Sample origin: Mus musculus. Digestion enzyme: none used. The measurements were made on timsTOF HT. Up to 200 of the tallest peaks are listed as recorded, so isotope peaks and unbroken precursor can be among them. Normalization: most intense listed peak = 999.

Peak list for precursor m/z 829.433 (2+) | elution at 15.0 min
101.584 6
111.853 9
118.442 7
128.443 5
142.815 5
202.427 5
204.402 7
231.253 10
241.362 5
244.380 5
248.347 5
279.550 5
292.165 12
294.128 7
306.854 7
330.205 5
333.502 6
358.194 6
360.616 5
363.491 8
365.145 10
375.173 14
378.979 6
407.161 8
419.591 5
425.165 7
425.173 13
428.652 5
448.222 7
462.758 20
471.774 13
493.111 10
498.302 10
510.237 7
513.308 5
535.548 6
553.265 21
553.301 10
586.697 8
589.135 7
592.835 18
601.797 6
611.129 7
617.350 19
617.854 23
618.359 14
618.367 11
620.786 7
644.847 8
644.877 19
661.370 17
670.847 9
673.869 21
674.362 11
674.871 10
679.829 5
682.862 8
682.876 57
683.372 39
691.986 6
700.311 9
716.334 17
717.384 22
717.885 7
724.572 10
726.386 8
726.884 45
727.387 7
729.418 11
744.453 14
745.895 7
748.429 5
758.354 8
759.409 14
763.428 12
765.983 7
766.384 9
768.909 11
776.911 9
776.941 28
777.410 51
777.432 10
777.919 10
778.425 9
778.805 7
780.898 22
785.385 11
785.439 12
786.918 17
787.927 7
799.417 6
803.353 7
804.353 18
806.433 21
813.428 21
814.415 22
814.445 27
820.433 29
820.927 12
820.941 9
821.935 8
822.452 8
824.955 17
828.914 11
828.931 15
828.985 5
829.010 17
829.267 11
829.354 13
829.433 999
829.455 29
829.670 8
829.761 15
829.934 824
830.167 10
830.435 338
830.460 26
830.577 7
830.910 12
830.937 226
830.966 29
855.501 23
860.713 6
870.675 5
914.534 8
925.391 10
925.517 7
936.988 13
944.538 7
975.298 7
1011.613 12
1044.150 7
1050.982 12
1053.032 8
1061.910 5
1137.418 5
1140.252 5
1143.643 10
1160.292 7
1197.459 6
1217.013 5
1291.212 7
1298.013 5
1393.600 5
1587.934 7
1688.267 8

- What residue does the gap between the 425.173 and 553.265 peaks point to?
  The residue matching the gap of 128.092 is lysine (K), residue mass 128.095.

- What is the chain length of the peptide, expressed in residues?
  14 residues long.

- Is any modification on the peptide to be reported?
  Yes, it is modified: acetylation on the N-terminus.

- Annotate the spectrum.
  [(294.128, "y3"), (425.173, "y4"), (553.265, "y5"), (716.334, "y6"), (803.353, "y7"), (498.302, "b4"), (855.501, "b7"), (471.774, "b8^2"), (553.301, "b9^2"), (617.350, "b10^2"), (682.876, "b11^2"), (726.386, "b12^2"), (776.911, "b13^2"), (407.161, "y4-H2O"), (925.517, "b8-NH3"), (462.758, "b8-H2O^2"), (673.869, "b11-H2O^2"), (674.362, "b11-NH3^2"), (717.384, "b12-H2O^2"), (820.433, "precursor-H2O^2"), (829.433, "precursor^2"), (448.222, "int. KMST"), (510.237, "int. SYKM"), (617.854, "b10^2 13C"), (618.359, "b10^2 13C2"), (683.372, "b11^2 13C"), (717.885, "b12-H2O^2 13C"), (820.941, "precursor-H2O^2 13C")]

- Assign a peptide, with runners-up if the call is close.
  (ac)-SIRVTQKSYKMSTS
Conf.: 0.98

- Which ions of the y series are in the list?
  y3, y4, y5, y6 and y7.

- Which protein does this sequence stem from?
  Keratin, type II cytoskeletal 8 (Krt8, P11679), residues 2 to 15.

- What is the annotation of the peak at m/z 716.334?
  The peak at m/z 716.334 is assigned to y6, which represents the last 6 residues (YKMSTS), charge 1+.